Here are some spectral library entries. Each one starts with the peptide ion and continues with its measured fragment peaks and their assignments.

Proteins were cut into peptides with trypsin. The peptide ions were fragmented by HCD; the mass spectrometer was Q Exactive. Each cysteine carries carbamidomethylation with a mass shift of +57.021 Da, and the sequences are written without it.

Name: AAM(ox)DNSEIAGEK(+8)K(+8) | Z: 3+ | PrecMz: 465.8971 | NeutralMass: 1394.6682
m/z (Th)	abundance	ion
101.0717	5
102.0556	28	immonium E
110.0717	21
115.0217	15
115.0869	32	a2
120.0817	7
127.0215	6
129.1027	8
136.0761	16
137.1052	7
137.1166	100	y1-H2O
138.0553	21
143.0164	4
143.0818	22	b2
155.0809	4
155.1270	24	y1
160.0429	32
176.0197	5
178.0535	17
180.0501	4
185.1277	18
197.1277	4
199.0725	13
202.0831	5
212.0405	6
215.1394	6
217.0827	4
219.0797	4
236.0416	55
248.1488	14
252.9115	15
263.0691	4
270.9232	7
273.2268	4	y2-H2O
274.0323	4
274.6722	5	y5²⁺
288.9998	5
291.2363	21	y2
298.8823	5
337.8853	5
362.0265	6
368.8857	16
370.8813	6
377.1119	5	M(ox)DN internal
413.2017	7
415.1541	5
428.8545	48
430.8409	21
434.7358	5
446.8660	24
447.8635	7
448.8464	27
477.3004	19	y4
548.3398	43	y5
553.7988	5
627.2953	7
661.4163	18	y6
715.3596	6
795.4407	5
1425.2042	5
ID confidence: high

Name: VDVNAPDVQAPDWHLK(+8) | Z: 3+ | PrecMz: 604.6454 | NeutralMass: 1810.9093
m/z (Th)	abundance	ion
101.0716	55	immonium Q
102.0555	30
103.0399	82
110.0719	66	immonium H
120.0813	86
129.1029	67
133.0862	58
136.0759	59
137.1040	15
137.1169	49	y1-H2O
141.1023	15
143.1183	28
147.1126	16
155.1273	15	y1
158.0920	11
159.0915	11	immonium W
169.0977	43
171.1126	11
173.0925	12
175.1198	14
183.0766	12
185.0929	14
185.1283	12
185.1652	15
186.0877	13
186.1238	11
187.1082	89	a2
187.1442	10
197.1294	24
201.1249	16
213.0875	91
214.1192	39
215.1031	100	b2
215.1387	12
228.1349	11
251.1514	12
268.2114	16	y2
284.1248	14	APD internal
285.1577	17	VNA internal
312.1566	42	PDV internal
324.1464	14
329.1465	16	DVN internal
329.1827	11
355.1987	12
400.1838	31	DVNA internal
402.2202	12	y6²⁺
405.2708	30	y3
440.2153	31	PDVQ internal
499.2525	13	b5
511.2521	12	PDVQA internal
534.2609	10
536.2253	15	PDWH internal
577.2565	10
591.3498	41	y4
649.3082	16	PDWHL internal
657.3419	36	y11²⁺
692.8452	12
735.3408	11
803.4313	90	y6
804.4227	28
874.4587	43
985.4954	16	y8-NH3
1024.4198	10
1313.6597	15
ID confidence: high

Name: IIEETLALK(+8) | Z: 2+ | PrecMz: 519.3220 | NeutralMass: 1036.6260
m/z (Th)	abundance	ion
101.0716	16
102.0556	43	immonium E
110.0719	35
115.0870	15
116.0710	8
120.0812	53
126.0553	10
129.0669	12
129.1025	32
130.0867	10
133.0863	22
136.0759	43
137.1038	13
137.1167	34	y1-H2O
143.0815	7
143.1183	25
147.1130	15
155.0816	11
155.1278	23	y1
157.1337	13
167.0554	7
171.1132	11
173.0927	9
173.1286	9
175.1195	11
185.1281	24
187.1448	7
197.1290	9
199.1808	100	a2
200.1396	8
201.0876	15
201.1239	11
215.1396	14
218.1504	12
227.1761	21	b2
228.1354	13
240.0975	16
255.0984	9
258.1089	8
268.2122	11	y2
272.1246	9
286.1767	7	TLA internal
299.0626	25
311.1359	6
339.2477	17	y3
365.2205	7
401.1661	8
438.2696	10
452.2512	19
455.2144	12
473.2274	7	IEET internal
516.2770	12
526.2530	8
544.2607	10
553.3809	9	y5
565.3342	9
629.3575	8
636.3694	9
682.4212	12	y6
695.4099	11
758.4084	7
761.3760	6
811.4657	44	y7
924.5454	14	y8
ID confidence: high

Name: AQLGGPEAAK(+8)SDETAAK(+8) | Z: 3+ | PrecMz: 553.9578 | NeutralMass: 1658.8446
m/z (Th)	abundance	ion
101.0716	28	immonium Q
102.0554	7	immonium E
110.0720	10
120.0814	26
127.0870	30
129.1027	41
136.0762	8
137.1039	20
137.1167	65	y1-H2O
155.0822	32
155.1279	44	y1
157.0973	10
166.0505	25
171.1131	7
172.1086	9	a2
173.1287	7
175.1195	20
178.0540	22
183.0767	57	b2-NH3
185.1282	10
186.0879	6
187.1083	21
189.0867	5
197.1292	17
200.1035	100	b2
210.0258	10
211.1084	6
212.1033	7	GGP internal
215.1390	6
219.1493	9
226.1648	18	y2
227.1036	17
228.1346	6	LGG internal
235.1091	19
252.1800	17
282.1800	17
298.1401	7	PEA internal
312.6823	21
341.1458	6	GGPE internal
341.9105	6
349.2326	11
368.8834	7
369.8116	6
382.7068	18
387.8222	30
497.2775	7
501.7810	54
545.7518	7
617.8203	6
645.8268	10	y13²⁺
646.3310	27
667.3525	8
674.3386	28	y14²⁺
674.8447	30	y14²⁺ 13C
729.3467	24	y7
730.8865	43	y15²⁺
731.3792	24
764.3972	23
786.3899	17	y16-NH3²⁺
821.4288	31
822.4159	8
865.4596	8	y8
936.4883	16	y9
1007.5343	17	y10
ID confidence: high

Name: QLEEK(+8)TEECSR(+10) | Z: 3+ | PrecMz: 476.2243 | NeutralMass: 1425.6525
m/z (Th)	abundance	ion
101.0717	16	a1
102.0556	22	immonium E
110.0720	61
120.0813	19
120.0956	6
129.0662	8
129.1026	15
130.0871	5
133.0434	7	immonium C(cam)
136.0761	24
137.1168	100
141.0662	6
147.1131	6
154.0979	5
155.1275	15
160.0437	5
175.1195	9
178.0542	18
185.1277	20	y1
187.1083	15
196.1449	9
197.1289	34
203.1031	5
208.1543	5
210.0250	5
214.1556	6	a2
216.0004	25
218.9564	6
224.1398	9	b2-H2O
234.0109	6
236.9682	18
241.0808	6
248.1489	9
255.0111	24
258.0112	7
272.1595	6	y2
273.0214	6
288.9994	84
291.0324	5
307.0096	8
324.1327	5
341.9084	28
383.2047	23
390.7633	7
424.2109	5
432.1913	7	y3
442.2794	8
464.2201	18	y7²⁺
467.2338	22
470.5563	17
488.2740	14
561.2332	17	y4
571.3145	5
584.2537	8	y9-H2O²⁺
628.3411	22
690.2712	21	y5
715.3614	8
752.3738	9
791.3205	18	y6
ID confidence: high